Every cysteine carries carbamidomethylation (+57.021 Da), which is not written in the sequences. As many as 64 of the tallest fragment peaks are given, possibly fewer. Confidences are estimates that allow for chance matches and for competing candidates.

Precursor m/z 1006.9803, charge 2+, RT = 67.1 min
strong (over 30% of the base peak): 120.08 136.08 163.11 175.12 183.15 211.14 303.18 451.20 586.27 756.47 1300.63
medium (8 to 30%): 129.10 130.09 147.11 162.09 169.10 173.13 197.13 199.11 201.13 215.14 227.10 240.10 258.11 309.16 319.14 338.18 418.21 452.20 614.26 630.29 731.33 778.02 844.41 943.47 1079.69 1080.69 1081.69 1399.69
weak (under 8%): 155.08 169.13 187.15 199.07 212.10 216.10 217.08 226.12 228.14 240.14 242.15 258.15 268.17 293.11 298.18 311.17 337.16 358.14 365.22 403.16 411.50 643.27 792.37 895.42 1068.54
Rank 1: [Acetyl]-FFGGYVPEMVLTPDDQR
Assignment confidence: strong
Not ruled out: none in contention
Modifications: acetylation on the N-terminus; Formula: C92H133N21O28S; Share of listed intensity explained: 56%; Bond coverage: 10 of 16; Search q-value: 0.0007; Species: Homo sapiens; Precursor neutral mass: 2011.946 Da; Stretches of unproven order: F1-F2, P7-V10, P13-D14
Peak identities:
  120.08 imm(F)
  136.08 imm(Y)
  162.09 a1+
  169.13 internal VP-CO
  175.12 y1+
  187.15 internal LT-CO
  197.13 internal VP
  199.11 internal TP
  215.14 internal LT
  227.10 internal PE
  303.18 y2+
  309.16 a2+
  319.14 b2-H2O+
  337.16 b2+
  358.14 internal PEM
  418.21 y3+
  451.20 b4+
  586.27 a5+
  614.26 b5+
  630.29 y5+
  731.33 y6+
  792.37 b7-H2O+
  844.41 y7+
  1300.63 y11+
  1399.69 y12+

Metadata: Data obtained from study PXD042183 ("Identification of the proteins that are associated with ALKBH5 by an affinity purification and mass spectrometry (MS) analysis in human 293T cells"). The sample originates from Homo sapiens. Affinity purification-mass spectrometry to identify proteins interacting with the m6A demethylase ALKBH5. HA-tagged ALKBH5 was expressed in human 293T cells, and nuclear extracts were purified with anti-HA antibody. Proteins were subjected to digestion with trypsin. Setup: Q Exactive, HCD.